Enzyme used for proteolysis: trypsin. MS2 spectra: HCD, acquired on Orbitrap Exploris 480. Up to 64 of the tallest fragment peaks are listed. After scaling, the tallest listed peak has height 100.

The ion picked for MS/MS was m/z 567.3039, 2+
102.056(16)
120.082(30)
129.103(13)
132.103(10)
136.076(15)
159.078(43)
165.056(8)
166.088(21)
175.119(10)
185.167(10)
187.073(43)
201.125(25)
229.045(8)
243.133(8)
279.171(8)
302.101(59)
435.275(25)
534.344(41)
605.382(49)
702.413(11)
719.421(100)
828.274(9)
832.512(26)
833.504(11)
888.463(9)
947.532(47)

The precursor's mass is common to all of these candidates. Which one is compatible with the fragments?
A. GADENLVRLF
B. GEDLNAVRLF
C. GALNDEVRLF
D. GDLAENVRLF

B, peptide GEDLNAVRLF. Series b and y, matched ions: 4 for A, 10 for B, 4 for C and 4 for D.

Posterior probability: 99%
Assigned peaks: 166.09 is y1+ | 279.17 is y2+ | 435.28 is y3+ | 534.34 is y4+ | 605.38 is y5+ | 719.42 is y6+ | 832.51 is y7+ | 947.53 is y8+ | 187.07 is b2+ | 302.10 is b3+ | 159.08 is a2+ | 102.06 is E immonium | 120.08 is F immonium